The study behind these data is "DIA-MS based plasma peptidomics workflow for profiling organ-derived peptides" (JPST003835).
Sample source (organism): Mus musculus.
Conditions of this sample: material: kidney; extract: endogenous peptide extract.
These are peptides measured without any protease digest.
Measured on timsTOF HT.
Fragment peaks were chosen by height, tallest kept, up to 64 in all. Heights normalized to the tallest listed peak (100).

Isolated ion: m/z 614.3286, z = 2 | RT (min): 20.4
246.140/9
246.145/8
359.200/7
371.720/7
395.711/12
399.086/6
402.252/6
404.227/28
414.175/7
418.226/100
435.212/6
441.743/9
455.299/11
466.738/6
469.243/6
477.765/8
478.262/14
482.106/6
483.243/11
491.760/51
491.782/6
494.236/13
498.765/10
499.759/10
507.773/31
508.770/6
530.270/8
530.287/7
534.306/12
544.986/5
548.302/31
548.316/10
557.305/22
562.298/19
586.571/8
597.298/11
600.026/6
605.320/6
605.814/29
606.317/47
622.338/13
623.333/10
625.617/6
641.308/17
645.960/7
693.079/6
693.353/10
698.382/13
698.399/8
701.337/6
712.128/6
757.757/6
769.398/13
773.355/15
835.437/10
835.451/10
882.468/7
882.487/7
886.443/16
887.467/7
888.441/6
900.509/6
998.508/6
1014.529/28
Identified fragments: y2 at 246.145, int. EHF at 414.175, b7++ at 418.226, y7-NH3++ at 435.212, b4 at 455.299, b8-NH3++ at 483.243, b8++ at 491.760, int. LNEH at 494.236, y8-H2O++ at 498.765, y8++ at 507.773, y4 at 530.270, b9++ at 548.302, y9++ at 557.305, precursor-H2O++ at 605.320, precursor-NH3++ at 605.814, y5-H2O at 641.308, b6 at 698.382, y6 at 773.355, b7 at 835.437, y7 at 886.443, y8 at 1014.529
Best hit: NVKLNEHFLN
Confidence: high, 99%
Modifications: none
Elemental formula: C55H86N16O16
Cleavages seen: 8 of 9
Protein's organism: Mus musculus
Order not shown by the fragments: N5-E6